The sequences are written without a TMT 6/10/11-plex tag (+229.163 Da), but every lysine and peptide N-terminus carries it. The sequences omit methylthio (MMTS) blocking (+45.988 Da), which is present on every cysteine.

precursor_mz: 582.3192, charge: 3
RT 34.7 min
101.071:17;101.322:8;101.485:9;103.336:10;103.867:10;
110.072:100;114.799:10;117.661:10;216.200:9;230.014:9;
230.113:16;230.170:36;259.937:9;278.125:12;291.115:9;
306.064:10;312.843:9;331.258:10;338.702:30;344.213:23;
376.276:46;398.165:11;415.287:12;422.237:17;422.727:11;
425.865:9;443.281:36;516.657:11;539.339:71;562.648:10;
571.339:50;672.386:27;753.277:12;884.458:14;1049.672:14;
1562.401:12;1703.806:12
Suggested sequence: NVQTPDQGHYK
Probability: 99%
Modified residues: only the fixed ones | Formula: C71[13C]8H123N19[15N]2O23 | Theoretical neutral mass: 1743.9310 Da | Share of listed intensity explained: 68% | Backbone bonds with an ion: 8 of 10 | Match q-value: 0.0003 | From protein: Prostaglandin F2 receptor negative regulator (PTGFRN, G1SDN9) | Residues: 108-118 | Order not shown by the fragments: P5-D6, Q7-G8
Assigned peaks:
101.071:17 <Q immonium>;101.322:8 <n/a>;101.485:9 <n/a>;103.336:10 <n/a>;103.867:10 <n/a>;
110.072:100 <H immonium>;114.799:10 <n/a>;117.661:10 <n/a>;216.200:9 <n/a>;230.014:9 <n/a>;
230.113:16 <int. QT>;230.170:36 <cleaved tag>;259.937:9 <n/a>;278.125:12 <n/a>;291.115:9 <n/a>;
306.064:10 <n/a>;312.843:9 <n/a>;331.258:10 <n/a>;338.702:30 <y3^2+>;344.213:23 <b1>;
376.276:46 <y1>;398.165:11 <int. PDQG>;415.287:12 <a2>;422.237:17 <n/a>;422.727:11 <y5-17^2+>;
425.865:9 <n/a>;443.281:36 <b2>;516.657:11 <n/a>;539.339:71 <y2>;562.648:10 <n/a>;
571.339:50 <b3>;672.386:27 <b4>;753.277:12 <n/a>;884.458:14 <b6>;1049.672:14 <n/a>;
1562.401:12 <n/a>;1703.806:12 <n/a>

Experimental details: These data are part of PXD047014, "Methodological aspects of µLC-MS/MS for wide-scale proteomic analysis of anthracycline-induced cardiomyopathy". Source organism: Oryctolagus cuniculus. Sample details: strain: New Zealand White; material: left ventricular myocardium; tmt channels: daunorubicin-treated and saline control, 3 animals each. Cleavage enzyme: trypsin. Run on Q Exactive, fragmented with HCD.